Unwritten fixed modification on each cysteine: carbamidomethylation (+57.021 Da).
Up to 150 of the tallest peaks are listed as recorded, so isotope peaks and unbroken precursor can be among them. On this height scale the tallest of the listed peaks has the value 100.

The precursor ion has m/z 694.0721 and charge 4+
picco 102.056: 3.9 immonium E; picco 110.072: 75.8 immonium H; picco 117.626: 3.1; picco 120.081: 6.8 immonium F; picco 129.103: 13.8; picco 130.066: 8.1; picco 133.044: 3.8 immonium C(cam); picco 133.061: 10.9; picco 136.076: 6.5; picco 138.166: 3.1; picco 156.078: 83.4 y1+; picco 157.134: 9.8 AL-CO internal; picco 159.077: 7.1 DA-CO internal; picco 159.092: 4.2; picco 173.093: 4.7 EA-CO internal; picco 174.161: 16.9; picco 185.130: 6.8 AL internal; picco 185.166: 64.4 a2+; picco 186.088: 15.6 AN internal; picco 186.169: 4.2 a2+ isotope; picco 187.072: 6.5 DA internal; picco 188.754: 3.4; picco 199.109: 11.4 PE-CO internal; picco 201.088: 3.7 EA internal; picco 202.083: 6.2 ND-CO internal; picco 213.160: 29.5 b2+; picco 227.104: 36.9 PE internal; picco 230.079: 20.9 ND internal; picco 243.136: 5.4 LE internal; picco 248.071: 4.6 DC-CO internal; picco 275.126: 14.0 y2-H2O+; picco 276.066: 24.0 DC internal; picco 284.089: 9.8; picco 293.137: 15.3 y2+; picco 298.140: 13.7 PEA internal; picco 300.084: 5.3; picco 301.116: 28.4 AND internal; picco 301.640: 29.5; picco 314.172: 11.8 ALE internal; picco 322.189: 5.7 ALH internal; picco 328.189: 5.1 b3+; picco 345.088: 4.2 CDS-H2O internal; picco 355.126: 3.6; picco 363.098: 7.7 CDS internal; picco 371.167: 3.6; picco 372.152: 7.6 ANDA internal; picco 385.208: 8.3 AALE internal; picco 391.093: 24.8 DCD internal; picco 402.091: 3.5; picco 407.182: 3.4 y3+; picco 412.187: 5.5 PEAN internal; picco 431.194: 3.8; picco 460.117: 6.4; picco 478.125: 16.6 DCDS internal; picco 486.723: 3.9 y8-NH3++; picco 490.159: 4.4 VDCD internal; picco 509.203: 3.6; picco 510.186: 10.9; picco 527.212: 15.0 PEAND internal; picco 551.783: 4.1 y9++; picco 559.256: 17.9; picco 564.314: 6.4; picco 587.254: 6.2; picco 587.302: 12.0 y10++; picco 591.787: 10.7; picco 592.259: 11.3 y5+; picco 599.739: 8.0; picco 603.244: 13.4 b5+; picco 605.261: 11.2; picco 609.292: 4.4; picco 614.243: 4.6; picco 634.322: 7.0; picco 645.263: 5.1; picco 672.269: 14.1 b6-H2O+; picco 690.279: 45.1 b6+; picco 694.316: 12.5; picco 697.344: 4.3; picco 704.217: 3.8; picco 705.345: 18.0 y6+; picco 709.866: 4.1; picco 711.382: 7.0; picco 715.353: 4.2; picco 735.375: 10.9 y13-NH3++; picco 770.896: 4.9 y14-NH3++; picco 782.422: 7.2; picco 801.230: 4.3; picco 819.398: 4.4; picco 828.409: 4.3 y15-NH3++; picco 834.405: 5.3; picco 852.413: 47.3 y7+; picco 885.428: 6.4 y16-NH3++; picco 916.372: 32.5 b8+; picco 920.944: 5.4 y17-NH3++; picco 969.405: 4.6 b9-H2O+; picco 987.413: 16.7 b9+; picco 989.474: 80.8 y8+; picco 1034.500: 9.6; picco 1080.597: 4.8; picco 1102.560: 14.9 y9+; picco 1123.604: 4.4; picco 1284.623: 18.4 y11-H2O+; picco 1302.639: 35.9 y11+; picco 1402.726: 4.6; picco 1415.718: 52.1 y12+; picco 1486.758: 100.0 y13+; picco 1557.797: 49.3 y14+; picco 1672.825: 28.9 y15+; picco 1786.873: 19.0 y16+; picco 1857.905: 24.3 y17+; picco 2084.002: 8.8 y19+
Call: IVDCDSPEANDAALEALHFINANHH 0.99
Modifications: only the fixed ones
Elemental formula: C118H177N35O41S
Precursor error: +1.1 ppm
Bonds covered: 20 of 24
Precursor neutral mass: 2772.259 Da
Order not fixed by the main ion series: I1-V2, C4-D5, P7-E8, N21-A22

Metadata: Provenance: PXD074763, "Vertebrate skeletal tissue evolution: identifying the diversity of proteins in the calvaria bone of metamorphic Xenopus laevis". Biological source: Xenopus laevis. Stage NF60 calvaria cleaned with collagenase/trypsin and dried, chondroitinase-treated, then extracted sequentially with 4 M guanidine (E1) and 0.5 M EDTA (E2). SP3 cleanup and trypsin digestion, reversed-phase nanoLC on UltiMate 3000 with Q Exactive HF-X, HCD. Recorded for this sample: material: calvaria bone (frontoparietal); time: stage NF60 (metamorphic tadpole). Peptides were generated by digestion with trypsin. Tandem mass spectra were obtained on Q Exactive HF-X. Note that fragments of known charge are reported as if singly charged.